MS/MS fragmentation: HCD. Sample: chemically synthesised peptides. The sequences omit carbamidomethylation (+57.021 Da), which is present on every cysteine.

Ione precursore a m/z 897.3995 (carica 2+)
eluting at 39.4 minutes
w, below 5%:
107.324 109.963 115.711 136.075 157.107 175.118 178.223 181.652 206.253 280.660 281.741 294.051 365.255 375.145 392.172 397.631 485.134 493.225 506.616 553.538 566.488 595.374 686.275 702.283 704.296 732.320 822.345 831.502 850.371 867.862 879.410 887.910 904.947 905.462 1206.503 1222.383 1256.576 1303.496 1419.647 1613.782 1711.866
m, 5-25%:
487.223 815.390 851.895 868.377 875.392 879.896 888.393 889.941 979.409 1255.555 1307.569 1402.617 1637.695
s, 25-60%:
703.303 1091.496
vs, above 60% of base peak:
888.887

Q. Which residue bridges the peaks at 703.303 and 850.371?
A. The spacing of 147.068 matches phenylalanine (F), whose residue mass is 147.068.

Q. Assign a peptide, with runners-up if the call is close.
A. RSNETDFELYFCGR - 99%

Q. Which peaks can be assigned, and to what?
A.
mz,ion
888.887,precursor-NH3++
703.303,b6+
1091.496,y8+
888.393,precursor-H2O++
979.409,b8+
487.223,b4+
815.390,y6+
1255.555,b10+
1307.569,y10+
1402.617,b11+
1637.695,y13+
375.145,y3-NH3+
175.118,y1+
1206.503,y9+
686.275,b6-NH3+
157.107,y1-H2O+
850.371,b7+
392.172,y3+
136.075,immonium Y